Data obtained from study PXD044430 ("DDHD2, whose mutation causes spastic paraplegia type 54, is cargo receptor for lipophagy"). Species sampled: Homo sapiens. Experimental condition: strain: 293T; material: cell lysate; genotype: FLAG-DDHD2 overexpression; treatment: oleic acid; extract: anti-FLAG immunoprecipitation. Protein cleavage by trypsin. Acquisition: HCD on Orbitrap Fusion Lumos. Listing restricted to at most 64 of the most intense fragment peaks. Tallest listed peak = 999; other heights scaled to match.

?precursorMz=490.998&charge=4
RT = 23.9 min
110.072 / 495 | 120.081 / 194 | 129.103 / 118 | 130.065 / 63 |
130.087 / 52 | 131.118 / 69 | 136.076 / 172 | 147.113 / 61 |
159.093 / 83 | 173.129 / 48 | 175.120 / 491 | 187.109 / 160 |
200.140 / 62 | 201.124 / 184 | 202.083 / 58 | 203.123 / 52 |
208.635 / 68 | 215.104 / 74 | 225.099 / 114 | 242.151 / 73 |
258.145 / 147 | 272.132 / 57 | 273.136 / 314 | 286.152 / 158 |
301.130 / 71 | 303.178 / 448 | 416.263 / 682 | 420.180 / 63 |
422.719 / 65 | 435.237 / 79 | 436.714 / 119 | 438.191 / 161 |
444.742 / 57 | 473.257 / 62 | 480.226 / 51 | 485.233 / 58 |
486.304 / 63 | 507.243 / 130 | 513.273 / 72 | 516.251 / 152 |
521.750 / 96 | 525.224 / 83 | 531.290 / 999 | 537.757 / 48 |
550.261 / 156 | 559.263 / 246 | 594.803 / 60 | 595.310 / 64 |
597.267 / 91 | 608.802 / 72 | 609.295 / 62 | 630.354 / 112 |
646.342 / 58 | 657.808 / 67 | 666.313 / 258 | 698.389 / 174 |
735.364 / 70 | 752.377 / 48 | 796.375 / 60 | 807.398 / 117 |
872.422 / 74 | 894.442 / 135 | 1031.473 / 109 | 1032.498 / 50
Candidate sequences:
1. NWHSPLHSTGVDVDLQR - very high, 99%
Chemical formula: C85H129N27O27
Intensity explained: 68%
Cleavages seen: 13 of 16
Organism: Homo sapiens
Neutral mass: 1959.963 Da
Termini: one end was not made by the enzyme
Stretches of unproven order: N1-W2, P5-L6, T9-G10
What each peak is:
110.072 / 495 Imm-H | 120.081 / 194 unassigned | 129.103 / 118 unassigned | 130.065 / 63 unassigned |
130.087 / 52 unassigned | 131.118 / 69 unassigned | 136.076 / 172 unassigned | 147.113 / 61 unassigned |
159.093 / 83 Imm-W | 173.129 / 48 unassigned | 175.120 / 491 y1 | 187.109 / 160 int. VD-28 |
200.140 / 62 unassigned | 201.124 / 184 unassigned | 202.083 / 58 unassigned | 203.123 / 52 unassigned |
208.635 / 68 y3^2 | 215.104 / 74 int. VD | 225.099 / 114 int. HS | 242.151 / 73 int. LQ |
258.145 / 147 int. TGV | 272.132 / 57 unassigned | 273.136 / 314 a2 | 286.152 / 158 y2-17 |
301.130 / 71 b2 | 303.178 / 448 y2 | 416.263 / 682 y3 | 420.180 / 63 b3-18 |
422.719 / 65 unassigned | 435.237 / 79 int. HSPL | 436.714 / 119 b7^2 | 438.191 / 161 b3 |
444.742 / 57 unassigned | 473.257 / 62 unassigned | 480.226 / 51 b8^2 | 485.233 / 58 unassigned |
486.304 / 63 unassigned | 507.243 / 130 unassigned | 513.273 / 72 y4-18 | 516.251 / 152 unassigned |
521.750 / 96 b9-18^2 | 525.224 / 83 b4 | 531.290 / 999 y4 | 537.757 / 48 unassigned |
550.261 / 156 b10-18^2 | 559.263 / 246 b10^2 | 594.803 / 60 unassigned | 595.310 / 64 unassigned |
597.267 / 91 unassigned | 608.802 / 72 b11^2 | 609.295 / 62 unassigned | 630.354 / 112 y5 |
646.342 / 58 unassigned | 657.808 / 67 b12-17^2 | 666.313 / 258 b12^2 | 698.389 / 174 unassigned |
735.364 / 70 b6 | 752.377 / 48 unassigned | 796.375 / 60 unassigned | 807.398 / 117 unassigned |
872.422 / 74 b7 | 894.442 / 135 unassigned | 1031.473 / 109 unassigned | 1032.498 / 50 unassigned